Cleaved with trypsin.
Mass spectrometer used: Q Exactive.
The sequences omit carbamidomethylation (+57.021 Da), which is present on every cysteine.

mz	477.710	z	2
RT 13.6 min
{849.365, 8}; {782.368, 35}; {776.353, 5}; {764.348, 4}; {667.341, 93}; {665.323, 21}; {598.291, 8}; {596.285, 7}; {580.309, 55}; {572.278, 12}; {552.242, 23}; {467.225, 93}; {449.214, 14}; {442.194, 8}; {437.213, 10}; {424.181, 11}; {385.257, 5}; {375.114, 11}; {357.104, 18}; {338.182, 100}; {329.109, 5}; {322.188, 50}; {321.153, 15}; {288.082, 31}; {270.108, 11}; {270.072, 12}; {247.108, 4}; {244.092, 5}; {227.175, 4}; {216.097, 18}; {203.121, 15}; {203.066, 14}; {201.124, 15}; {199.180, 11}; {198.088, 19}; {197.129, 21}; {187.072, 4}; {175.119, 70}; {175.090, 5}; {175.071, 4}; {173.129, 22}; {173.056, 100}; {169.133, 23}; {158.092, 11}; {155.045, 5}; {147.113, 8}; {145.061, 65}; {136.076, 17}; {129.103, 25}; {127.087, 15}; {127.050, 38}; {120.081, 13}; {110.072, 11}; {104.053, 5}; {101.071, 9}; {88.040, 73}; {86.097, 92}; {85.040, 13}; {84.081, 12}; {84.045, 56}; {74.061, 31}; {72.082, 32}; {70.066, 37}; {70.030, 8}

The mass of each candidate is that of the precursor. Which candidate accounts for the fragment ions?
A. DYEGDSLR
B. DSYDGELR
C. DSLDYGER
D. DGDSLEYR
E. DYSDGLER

D, peptide DGDSLEYR.

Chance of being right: 0.99
Peaks accounted for: y1 175.119; y2 338.182; y3 467.225; y4 580.309; y5 667.341; y6 782.368; b2 173.056; b3 288.082; b4 375.114; y1-NH3 158.092; y2-NH3 321.153; y3-H2O 449.214; b2-H2O 155.045; b3-H2O 270.072; b4-H2O 357.104; a1 88.040; a2 145.061; internal SL-CO 173.129; internal DS-CO 175.071; internal SL 201.124; internal DS 203.066; imm(E-H2O) 84.045; imm(L/I) 86.097; imm(Y) 136.076